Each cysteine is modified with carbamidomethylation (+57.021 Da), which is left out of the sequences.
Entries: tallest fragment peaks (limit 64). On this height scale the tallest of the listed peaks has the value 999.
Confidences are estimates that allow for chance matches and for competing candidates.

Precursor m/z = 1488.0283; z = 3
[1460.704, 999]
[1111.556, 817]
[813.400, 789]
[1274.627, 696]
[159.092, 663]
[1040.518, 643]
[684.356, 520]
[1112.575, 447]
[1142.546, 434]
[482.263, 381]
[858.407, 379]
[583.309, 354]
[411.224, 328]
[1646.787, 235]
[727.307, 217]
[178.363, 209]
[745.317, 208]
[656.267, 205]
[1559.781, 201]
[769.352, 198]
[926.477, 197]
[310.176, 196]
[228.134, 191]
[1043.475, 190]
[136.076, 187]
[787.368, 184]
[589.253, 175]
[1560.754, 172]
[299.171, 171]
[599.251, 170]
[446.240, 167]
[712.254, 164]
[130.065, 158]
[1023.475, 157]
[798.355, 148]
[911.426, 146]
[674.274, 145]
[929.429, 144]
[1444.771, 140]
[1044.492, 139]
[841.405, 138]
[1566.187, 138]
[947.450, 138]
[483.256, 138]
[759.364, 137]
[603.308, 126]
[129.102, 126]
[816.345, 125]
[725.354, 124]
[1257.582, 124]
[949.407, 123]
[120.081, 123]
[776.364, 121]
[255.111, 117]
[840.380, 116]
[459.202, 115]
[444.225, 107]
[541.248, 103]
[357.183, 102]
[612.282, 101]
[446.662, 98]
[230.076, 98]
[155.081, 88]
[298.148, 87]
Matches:
1. LDDSWGLAANVGFDYMLNDSWFLNASVWYANIETTATYK	very strong
PTMs: none
Chemical formula: C206H289N47O63S
Calculated monoisotopic mass: 4461.0576 Da
Cleavages seen: 19 of 38
Protein match: Outer membrane protein W (ompW, P17266)
Residues whose order the peaks leave open: L1-G6, G12-A25, Y38-K39
Peak labels: 120.081 imm. F, 129.102 y1-H2O, 136.076 imm. Y, 159.092 imm. W, 228.134 internal-LN, 230.076 internal-ND, 299.171 internal-LNA, 310.176 y2, 411.224 y3, 444.225 internal-SWGL, 446.240 internal-FLNA, 482.263 y4, 583.309 y5, 599.251 b5-H2O, 656.267 b6-H2O, 674.274 b6, 684.356 y6, 759.364 a7, 769.352 b7-H2O, 787.368 b7, 813.400 y7, 840.380 b8-H2O, 858.407 b8, 911.426 b9-H2O, 926.477 y8, 929.429 b9, 1040.518 y9, 1043.475 b10, 1111.556 y10, 1142.546 b11, 1257.582 y11-NH3, 1274.627 y11, 1460.704 y12, 1559.781 y13, 1646.787 y14

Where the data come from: The sample was taken from Vibrio cholerae O1 biovar El Tor str. N16961. Experimental condition: strain: N16961; material: membrane fraction; fraction: gel band 10. Enzyme used for proteolysis: trypsin. The spectra were recorded on Orbitrap Fusion Lumos.